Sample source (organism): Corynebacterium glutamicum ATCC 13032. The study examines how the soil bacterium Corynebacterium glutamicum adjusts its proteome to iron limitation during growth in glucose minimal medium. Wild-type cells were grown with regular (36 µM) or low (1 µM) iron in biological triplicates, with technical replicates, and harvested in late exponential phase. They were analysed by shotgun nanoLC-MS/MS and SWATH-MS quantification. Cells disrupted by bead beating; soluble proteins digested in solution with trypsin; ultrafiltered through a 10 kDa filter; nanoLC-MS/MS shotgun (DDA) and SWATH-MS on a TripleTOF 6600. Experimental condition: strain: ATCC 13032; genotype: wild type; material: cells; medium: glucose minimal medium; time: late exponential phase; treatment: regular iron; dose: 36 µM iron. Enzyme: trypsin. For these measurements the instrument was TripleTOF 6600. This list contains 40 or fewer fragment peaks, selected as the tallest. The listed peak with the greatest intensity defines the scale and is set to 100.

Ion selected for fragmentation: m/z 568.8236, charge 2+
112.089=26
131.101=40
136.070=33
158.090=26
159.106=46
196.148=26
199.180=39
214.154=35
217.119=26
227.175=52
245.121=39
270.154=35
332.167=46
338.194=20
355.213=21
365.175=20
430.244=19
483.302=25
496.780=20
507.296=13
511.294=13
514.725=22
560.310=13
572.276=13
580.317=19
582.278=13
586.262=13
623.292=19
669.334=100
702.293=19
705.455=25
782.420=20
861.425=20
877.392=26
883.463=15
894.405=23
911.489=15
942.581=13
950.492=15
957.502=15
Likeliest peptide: LLQIPFSYR
Conf.: 98%
Mods: none
Formula: C55H85N13O13
Calculated mass: 1135.6390 Da
Error: -5.6 ppm
Share of listed intensity explained: 25%
Backbone bonds with an ion: 4 of 8
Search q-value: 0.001
Neutral mass: 1135.633 Da
Peak annotations:
112.089=26 "n/a"
131.101=40 "n/a"
136.070=33 "n/a"
158.090=26 "y1-NH3"
159.106=46 "n/a"
196.148=26 "n/a"
199.180=39 "a2"
214.154=35 "n/a"
217.119=26 "n/a"
227.175=52 "b2"
245.121=39 "n/a"
270.154=35 "n/a"
332.167=46 "n/a"
338.194=20 "n/a"
355.213=21 "n/a"
365.175=20 "n/a"
430.244=19 "n/a"
483.302=25 "n/a"
496.780=20 "n/a"
507.296=13 "n/a"
511.294=13 "n/a"
514.725=22 "n/a"
560.310=13 "parent-NH3 2+"
572.276=13 "y4"
580.317=19 "n/a"
582.278=13 "n/a"
586.262=13 "n/a"
623.292=19 "n/a"
669.334=100 "y5"
702.293=19 "n/a"
705.455=25 "n/a"
782.420=20 "y6"
861.425=20 "n/a"
877.392=26 "n/a"
883.463=15 "n/a"
894.405=23 "n/a"
911.489=15 "n/a"
942.581=13 "n/a"
950.492=15 "n/a"
957.502=15 "n/a"